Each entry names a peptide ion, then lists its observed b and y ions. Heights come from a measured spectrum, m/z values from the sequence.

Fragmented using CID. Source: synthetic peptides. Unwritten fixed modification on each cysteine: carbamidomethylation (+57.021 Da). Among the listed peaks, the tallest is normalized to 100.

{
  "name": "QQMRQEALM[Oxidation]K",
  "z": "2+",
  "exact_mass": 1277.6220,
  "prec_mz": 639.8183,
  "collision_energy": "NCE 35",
  "mz": [294.148, 407.232, 478.269, 493.248, 544.266, 566.766, 575.789, 607.312, 801.367, 872.404, 985.488, 1022.512, 1132.524],
  "rel": [3.5, 1.2, 5.8, 2.3, 1.2, 8.1, 1.2, 100.0, 5.8, 2.3, 8.1, 1.2, 3.5],
  "ann": ["y2", "y3", "y4", "b8^2", "b4", "b9^2", "y9^2", "y5", "b6", "b7", "b8", "y8", "b9"]
}

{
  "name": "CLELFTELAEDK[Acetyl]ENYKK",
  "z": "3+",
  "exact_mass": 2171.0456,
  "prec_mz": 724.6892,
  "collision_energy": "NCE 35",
  "mz": [274.122, 403.165, 426.235, 516.249, 552.314, 583.788, 640.330, 663.317, 681.357, 704.851, 755.375, 828.909, 851.462, 885.451, 949.430, 949.973, 966.489, 1006.491, 1095.532],
  "rel": [4.0, 8.0, 2.0, 2.0, 1.0, 2.0, 3.0, 1.0, 1.0, 3.0, 14.0, 33.0, 2.0, 38.0, 5.0, 100.0, 1.0, 6.0, 1.0],
  "ann": ["b2", "b3", "y6^2", "b4", "y4", "y9^2", "y10^2", "b5", "y5", "y11^2", "y12^2", "y13^2", "y6", "y14^2", "b15^2", "y15^2", "y7", "b8", "y8"]
}

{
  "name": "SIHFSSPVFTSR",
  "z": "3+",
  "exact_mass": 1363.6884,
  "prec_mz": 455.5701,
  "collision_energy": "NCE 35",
  "mz": [255.637, 262.151, 353.698, 363.199, 378.687, 397.214, 428.222, 501.756, 510.267, 552.280, 609.336, 659.315, 706.388, 756.367, 855.436],
  "rel": [31.0, 7.0, 28.0, 26.0, 39.0, 2.0, 75.0, 16.0, 100.0, 6.0, 5.0, 12.0, 2.0, 1.0, 18.0],
  "ann": ["y4^2", "y2", "y6^2", "y3", "b7^2", "y7^2", "b8^2", "b9^2", "y4", "b10^2", "y5", "b6", "y6", "b7", "b8"]
}

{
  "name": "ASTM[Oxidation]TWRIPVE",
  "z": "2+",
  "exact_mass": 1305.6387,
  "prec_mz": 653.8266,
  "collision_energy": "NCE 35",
  "mz": [247.129, 344.182, 407.159, 457.266, 482.239, 508.207, 524.268, 530.766, 574.792, 580.300, 613.367, 618.308, 694.286, 799.446, 850.388, 900.494, 963.472, 1047.529, 1159.593],
  "rel": [2.0, 49.0, 2.0, 18.0, 2.0, 2.0, 9.0, 17.0, 11.0, 49.0, 17.0, 2.0, 3.0, 10.0, 21.0, 10.0, 100.0, 4.0, 7.0],
  "ann": ["y2", "y3", "b4", "y4", "b8^2", "b5", "y8^2", "b9^2", "y9^2", "b10^2", "y5", "y10^2", "b6", "y6", "b7", "y7", "b8", "y8", "b10"]
}

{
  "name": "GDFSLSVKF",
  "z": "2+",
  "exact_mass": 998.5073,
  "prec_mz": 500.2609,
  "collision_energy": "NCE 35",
  "mz": [166.086, 173.056, 294.181, 320.124, 393.250, 407.156, 414.237, 417.721, 471.750, 480.282, 520.240, 593.366, 607.272, 680.398, 706.341, 827.466, 834.436],
  "rel": [62.0, 3.0, 40.0, 9.0, 13.0, 10.0, 35.0, 48.0, 9.0, 43.0, 31.0, 20.0, 10.0, 24.0, 61.0, 10.0, 100.0],
  "ann": ["y1", "b2", "y2", "b3", "y3", "b4", "y7^2", "b8^2", "y8^2", "y4", "b5", "y5", "b6", "y6", "b7", "y7", "b8"]
}

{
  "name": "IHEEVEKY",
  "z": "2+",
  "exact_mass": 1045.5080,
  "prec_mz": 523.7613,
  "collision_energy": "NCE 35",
  "mz": [182.081, 251.150, 310.176, 380.193, 433.224, 439.219, 467.219, 509.235, 538.287, 608.304, 667.330, 737.346, 796.372, 865.441, 933.431],
  "rel": [11.0, 49.0, 14.0, 14.0, 17.0, 6.0, 100.0, 11.0, 5.0, 19.0, 12.0, 57.0, 75.0, 18.0, 3.0],
  "ann": ["y1", "b2", "y2", "b3", "b7^2", "y3", "y7^2", "b4", "y4", "b5", "y5", "b6", "y6", "b7", "y7"]
}

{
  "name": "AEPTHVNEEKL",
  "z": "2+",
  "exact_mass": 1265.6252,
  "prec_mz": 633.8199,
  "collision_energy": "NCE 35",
  "mz": [201.087, 260.197, 389.239, 434.730, 518.282, 533.780, 536.246, 568.273, 731.393, 749.358, 868.452, 878.400, 969.500, 1007.443, 1066.553],
  "rel": [2.0, 2.0, 4.0, 5.0, 2.0, 100.0, 2.0, 7.0, 4.0, 1.0, 4.0, 6.0, 1.0, 10.0, 11.0],
  "ann": ["b2", "y2", "y3", "y7^2", "y4", "y9^2", "b5", "b10^2", "y6", "b7", "y7", "b8", "y8", "b9", "y9"]
}

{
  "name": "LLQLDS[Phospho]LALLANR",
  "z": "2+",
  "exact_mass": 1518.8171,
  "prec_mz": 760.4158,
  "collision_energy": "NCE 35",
  "mz": [227.175, 289.162, 329.206, 355.234, 360.199, 468.318, 469.247, 473.283, 526.760, 583.345, 586.367, 647.332, 657.404, 703.874, 770.488, 863.427, 934.465, 937.487, 1047.549, 1052.514, 1160.633, 1165.598, 1231.670, 1293.656, 1345.713],
  "rel": [5.0, 22.0, 3.0, 21.0, 87.0, 8.0, 2.0, 100.0, 4.0, 11.0, 77.0, 32.0, 48.0, 40.0, 4.0, 6.0, 22.0, 17.0, 24.0, 16.0, 31.0, 22.0, 17.0, 3.0, 2.0],
  "ann": ["b2", "y2", "y6^2", "b3", "y3", "b4", "y8^2", "y4", "y9^2", "b5", "y5", "y11^2", "y6", "y12^2", "y7", "b7", "b8", "y8", "b9", "y9", "b10", "y10", "b11", "y11", "b12"]
}